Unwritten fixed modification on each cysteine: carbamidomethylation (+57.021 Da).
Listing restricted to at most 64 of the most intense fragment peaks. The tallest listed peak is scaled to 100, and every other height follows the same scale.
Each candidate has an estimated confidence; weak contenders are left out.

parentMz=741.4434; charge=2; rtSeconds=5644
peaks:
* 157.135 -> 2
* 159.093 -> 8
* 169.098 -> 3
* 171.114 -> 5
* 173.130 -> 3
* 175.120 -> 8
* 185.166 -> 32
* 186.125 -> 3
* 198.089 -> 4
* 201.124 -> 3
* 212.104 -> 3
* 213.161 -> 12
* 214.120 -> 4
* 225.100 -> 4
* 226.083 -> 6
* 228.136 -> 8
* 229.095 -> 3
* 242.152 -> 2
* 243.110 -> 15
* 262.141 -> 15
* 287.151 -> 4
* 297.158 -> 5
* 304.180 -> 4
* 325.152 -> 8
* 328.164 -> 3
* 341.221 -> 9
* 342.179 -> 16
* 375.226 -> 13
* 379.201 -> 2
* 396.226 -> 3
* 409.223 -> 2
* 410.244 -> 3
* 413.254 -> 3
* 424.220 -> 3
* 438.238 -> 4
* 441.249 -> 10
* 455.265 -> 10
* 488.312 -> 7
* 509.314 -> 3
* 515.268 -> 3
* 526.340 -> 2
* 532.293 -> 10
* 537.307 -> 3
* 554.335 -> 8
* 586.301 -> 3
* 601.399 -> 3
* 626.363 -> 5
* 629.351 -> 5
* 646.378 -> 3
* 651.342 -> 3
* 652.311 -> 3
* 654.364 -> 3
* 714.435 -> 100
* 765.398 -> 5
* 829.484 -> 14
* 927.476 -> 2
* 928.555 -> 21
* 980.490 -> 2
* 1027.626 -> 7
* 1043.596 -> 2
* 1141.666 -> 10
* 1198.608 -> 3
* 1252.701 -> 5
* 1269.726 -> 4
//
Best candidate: IVQNVVNNLIIDK
Est. probability: 0.99
PTMs: none | Formula: C66H116N18O20 | Monoisotopic mass: 1480.8613 Da | Precursor error: +7.4 ppm | Matched intensity: 44% | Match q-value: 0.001 | Observed mass: 1480.872 Da | Peptide ends: one end was not made by the enzyme
Peak labels:
- y(2), 262.141
- y(3), 375.226
- y(4), 488.312
- y(5), 601.399
- y(7), 829.484
- y(8), 928.555
- y(9), 1027.626
- y(10), 1141.666
- y(11), 1269.726
- b(2), 213.161
- b(3), 341.221
- b(4), 455.265
- b(5), 554.335
- y(11)-NH3, 1252.701
- y(11)-H2O++, 626.363
- b(4)-NH3, 438.238
- b(5)-NH3, 537.307
- a(2), 185.166
- a(5), 526.340
- int. VNN, 328.164
- int. VQN, 342.179
- int. VQNV, 441.249

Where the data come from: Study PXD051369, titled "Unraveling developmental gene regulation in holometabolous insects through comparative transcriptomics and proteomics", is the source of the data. The biological source of the sample is Bombyx mori. Experimental condition: material: whole animal; time: egg, freshly laid (white); stage: egg. Cleavage enzyme: trypsin. Instrument: Orbitrap Exploris 480, HCD.